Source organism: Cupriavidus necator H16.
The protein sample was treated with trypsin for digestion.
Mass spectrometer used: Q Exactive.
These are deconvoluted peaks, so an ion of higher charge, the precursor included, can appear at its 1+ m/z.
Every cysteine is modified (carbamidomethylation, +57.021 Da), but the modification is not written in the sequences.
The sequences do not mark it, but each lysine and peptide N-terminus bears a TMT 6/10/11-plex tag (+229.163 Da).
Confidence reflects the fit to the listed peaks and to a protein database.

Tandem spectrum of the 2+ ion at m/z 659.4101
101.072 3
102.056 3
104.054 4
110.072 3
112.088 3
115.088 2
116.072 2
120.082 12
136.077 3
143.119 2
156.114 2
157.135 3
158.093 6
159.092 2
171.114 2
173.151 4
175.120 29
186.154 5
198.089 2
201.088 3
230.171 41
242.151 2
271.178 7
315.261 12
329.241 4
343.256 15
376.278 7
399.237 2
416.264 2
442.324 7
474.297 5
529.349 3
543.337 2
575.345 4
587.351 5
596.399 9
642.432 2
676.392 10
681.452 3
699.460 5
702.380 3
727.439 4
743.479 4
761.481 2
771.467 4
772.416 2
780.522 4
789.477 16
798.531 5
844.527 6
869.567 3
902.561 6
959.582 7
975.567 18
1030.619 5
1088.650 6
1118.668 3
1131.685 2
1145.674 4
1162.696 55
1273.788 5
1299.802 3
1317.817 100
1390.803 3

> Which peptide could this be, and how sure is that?
IMTTLIGALR [firm]

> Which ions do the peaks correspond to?
104.054 M immonium; 112.088 R-NH3 immonium; 158.093 y(1)-NH3; 175.120 y(1); 230.171 cleaved tag; 242.151 internal IGA; 271.178 y(2)-NH3; 315.261 a(1); 343.256 b(1); 399.237 y(4)-NH3; 416.264 y(4); 474.297 b(2); 529.349 y(5); 575.345 b(3); 642.432 y(6); 676.392 b(4); 743.479 y(7); 761.481 a(5); 771.467 b(5)-H2O; 789.477 b(5); 844.527 y(8); 902.561 b(6); 959.582 b(7); 975.567 y(9); 1030.619 b(8); 1317.817 p

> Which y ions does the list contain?
y1, y4, y5, y6, y7, y8 and y9.

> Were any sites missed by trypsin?
Zero.

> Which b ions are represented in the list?
b1, b2, b3, b4, b5, b6, b7 and b8.